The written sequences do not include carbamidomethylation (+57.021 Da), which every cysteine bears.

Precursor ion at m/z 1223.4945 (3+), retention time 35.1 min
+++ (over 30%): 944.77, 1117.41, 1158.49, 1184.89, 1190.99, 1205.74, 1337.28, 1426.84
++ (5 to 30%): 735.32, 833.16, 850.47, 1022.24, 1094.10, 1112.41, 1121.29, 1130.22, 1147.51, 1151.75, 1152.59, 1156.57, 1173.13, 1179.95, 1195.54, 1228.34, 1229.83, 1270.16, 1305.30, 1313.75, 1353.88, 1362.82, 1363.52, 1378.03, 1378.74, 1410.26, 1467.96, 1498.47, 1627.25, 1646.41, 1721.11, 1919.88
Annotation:
735.32	y(7)
833.16	y(8)-NH3 or b(17)-H2O++
850.47	y(8)
944.77	y(18)-H3PO4++
1022.24	y(10)
1094.10	y(20)++
1112.41	b(11)
1117.41	b(22)-H3PO4++
1190.99	prec-H3PO4+++
1228.34	y(23)++
1229.83	y(24)-H3PO4++
1337.28	y(13)
1353.88	y(26)-H2O++
1362.82	y(26)++
1378.03	y(27)-H3PO4++
1410.26	b(27)++
1426.84	y(27)++
1467.96	b(28)++
1498.47	y(29)-H3PO4++
Proposed sequence: LSESSALKQPATPTAAES[Phospho]S[Phospho]EGEGEEGDDGGETESR
Posterior probability: 0.25
Not ruled out: LSESSALKQPAT[Phospho]PTAAESS[Phospho]EGEGEEGDDGGETESR (prob. 0.15); LSESSALKQPATPT[Phospho]AAESS[Phospho]EGEGEEGDDGGETESR (prob. 0.15); LSESSALKQPAT[Phospho]PTAAES[Phospho]SEGEGEEGDDGGETESR (prob. 0.10); something unlisted (prob. 0.35)
The peaks do not settle the modification site.

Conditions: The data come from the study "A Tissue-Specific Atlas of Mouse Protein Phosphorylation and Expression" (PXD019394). Sample species: Mus musculus. Conditions of this sample: run type: fraction series; material: testis; extract: phosphopeptides, SCX-IMAC enrichment; fraction: 7. The digest was prepared with trypsin. The fragmentation method was CID, and the measurements were made on LTQ Orbitrap. Low-resolution MS/MS; allow 0.5 m/z on fragment masses.